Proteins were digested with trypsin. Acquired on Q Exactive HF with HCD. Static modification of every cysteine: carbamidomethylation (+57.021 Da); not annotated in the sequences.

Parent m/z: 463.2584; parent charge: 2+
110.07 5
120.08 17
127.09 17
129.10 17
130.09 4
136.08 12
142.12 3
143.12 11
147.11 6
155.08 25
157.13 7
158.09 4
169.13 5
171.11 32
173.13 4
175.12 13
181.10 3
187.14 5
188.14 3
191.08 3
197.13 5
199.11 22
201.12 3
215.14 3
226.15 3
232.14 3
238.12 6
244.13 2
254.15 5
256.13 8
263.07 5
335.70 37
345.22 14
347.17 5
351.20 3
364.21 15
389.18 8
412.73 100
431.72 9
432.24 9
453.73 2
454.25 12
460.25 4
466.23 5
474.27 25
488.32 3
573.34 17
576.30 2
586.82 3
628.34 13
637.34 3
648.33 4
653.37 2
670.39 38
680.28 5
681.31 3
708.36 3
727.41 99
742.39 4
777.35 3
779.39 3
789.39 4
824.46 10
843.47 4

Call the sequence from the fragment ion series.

For precursor m/z 463.2584 and charge 2+: neutral mass 924.502 Da.

The y series is read from the C-terminus and starts from water plus a proton (19.018):
y1 175.12: +156.10 = R
y3 345.22: +170.10 = perhaps A + V, or G + L/I (order unknown)
y4 474.27: +129.05 = E
y5 573.34: +99.07 = V
y6 670.39: +97.05 = P
y7 727.41: +57.02 = G
y8 824.46: +97.05 = P
Whole peptide (MH+) minus the last y ion: 101.05 = T

Series: b; read from: N-terminus; start: a proton (1.007):
b2 199.11: +198.10 = perhaps P + T (order unknown)
b3 256.13: +57.02 = G

That gives TPGPVE[gap 170.10]R; these steps do not settle the rest.

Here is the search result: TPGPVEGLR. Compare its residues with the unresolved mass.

- GL: calculated 170.106, observed 170.10
The peptide's calculated mass is 924.503 Da.

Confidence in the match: 99%
Ion assignments: int(PG-CO) 127.09; int(PG) 155.08; y1-NH3 158.09; int(PV-CO) 169.13; a2 171.11; y1 175.12; b2-H2O 181.10; int(PV) 197.13; b2 199.11; b3-H2O 238.12; int(GPV) 254.15; b3 256.13; y6^2+ 335.70; y3 345.22; int(PGPV) 351.20; y7^2+ 364.21; y8^2+ 412.73; precursor-H2O^2+ 454.25; y4 474.27; y5 573.34; y6 670.39; y7 727.41; y8 824.46